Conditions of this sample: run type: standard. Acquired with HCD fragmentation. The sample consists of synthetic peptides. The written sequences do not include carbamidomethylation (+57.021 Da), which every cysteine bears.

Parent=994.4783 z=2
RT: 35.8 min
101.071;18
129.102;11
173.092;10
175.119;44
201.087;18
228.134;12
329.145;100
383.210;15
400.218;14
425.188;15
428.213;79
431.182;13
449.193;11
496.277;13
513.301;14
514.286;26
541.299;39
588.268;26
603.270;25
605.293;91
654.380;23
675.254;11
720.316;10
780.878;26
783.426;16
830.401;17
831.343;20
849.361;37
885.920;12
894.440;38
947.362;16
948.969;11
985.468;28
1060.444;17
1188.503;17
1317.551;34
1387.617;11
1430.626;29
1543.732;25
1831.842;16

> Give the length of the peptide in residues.
Peptide length = 17 residues.

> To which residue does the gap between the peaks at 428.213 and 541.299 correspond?
The interval measures 113.086 and matches leucine or isoleucine (L/I), residue mass 113.084.

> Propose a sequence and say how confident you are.
- AEQVLLEQLDEDGGCRR (confidence 99%)

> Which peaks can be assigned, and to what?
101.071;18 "imm(Q)"
129.102;11 "n/a"
173.092;10 "a2"
175.119;44 "y1"
201.087;18 "b2"
228.134;12 "internal-QV"
329.145;100 "b3"
383.210;15 "n/a"
400.218;14 "a4"
425.188;15 "n/a"
428.213;79 "b4"
431.182;13 "internal-GGCR"
449.193;11 "n/a"
496.277;13 "n/a"
513.301;14 "a5"
514.286;26 "n/a"
541.299;39 "b5"
588.268;26 "y5-NH3"
603.270;25 "y10 2+"
605.293;91 "y5"
654.380;23 "b6"
675.254;11 "n/a"
720.316;10 "y6"
780.878;26 "y13 2+"
783.426;16 "b7"
830.401;17 "y14 2+"
831.343;20 "y7-H2O"
849.361;37 "y7"
885.920;12 "y15-NH3 2+"
894.440;38 "y15 2+"
947.362;16 "y8-NH3"
948.969;11 "n/a"
985.468;28 "p-H2O 2+"
1060.444;17 "y9-NH3"
1188.503;17 "y10-NH3"
1317.551;34 "y11-NH3"
1387.617;11 "n/a"
1430.626;29 "y12-NH3"
1543.732;25 "y13-NH3"
1831.842;16 "n/a"